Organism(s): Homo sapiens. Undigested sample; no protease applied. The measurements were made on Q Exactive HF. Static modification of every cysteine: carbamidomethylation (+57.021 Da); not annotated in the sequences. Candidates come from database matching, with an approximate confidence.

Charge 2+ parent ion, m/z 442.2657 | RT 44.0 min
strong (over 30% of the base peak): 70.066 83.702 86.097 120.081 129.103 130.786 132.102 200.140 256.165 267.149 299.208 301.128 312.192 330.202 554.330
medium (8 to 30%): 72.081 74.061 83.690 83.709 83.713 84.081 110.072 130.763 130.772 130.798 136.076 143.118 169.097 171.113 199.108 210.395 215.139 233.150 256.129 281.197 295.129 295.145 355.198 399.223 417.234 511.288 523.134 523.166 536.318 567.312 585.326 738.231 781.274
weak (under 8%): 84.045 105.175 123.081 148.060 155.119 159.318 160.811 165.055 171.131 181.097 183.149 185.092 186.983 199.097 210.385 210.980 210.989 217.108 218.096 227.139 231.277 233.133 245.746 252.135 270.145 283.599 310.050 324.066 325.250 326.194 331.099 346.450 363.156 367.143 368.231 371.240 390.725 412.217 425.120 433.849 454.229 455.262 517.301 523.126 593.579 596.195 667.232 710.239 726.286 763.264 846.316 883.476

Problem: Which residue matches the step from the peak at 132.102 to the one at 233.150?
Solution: The step is 101.048; threonine (T) has residue mass 101.048 and matches it.

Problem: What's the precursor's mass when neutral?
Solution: A neutral mass of 882.517 Da follows from (m/z − 1.00728) × 2.

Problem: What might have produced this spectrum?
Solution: AKVPASPTL (confidence 99%)

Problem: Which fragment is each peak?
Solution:
70.066: imm(P)
72.081: imm(V)
74.061: imm(T)
84.081: imm(K-NH3)
86.097: imm(L/I)
132.102: y1
169.097: PA internal
171.113: PT-CO internal
181.097: PT-H2O internal
185.092: SP internal
199.108: PT internal
200.140: b2
215.139: y2-H2O
233.150: y2
256.129: PAS internal
281.197: b3-H2O
299.208: b3
312.192: y3-H2O
326.194: b7++
330.202: y3
355.198: VPAS internal
399.223: y4-H2O
417.234: y4
454.229: PASPT internal
536.318: b6-H2O
554.330: b6
567.312: y6-H2O
585.326: y6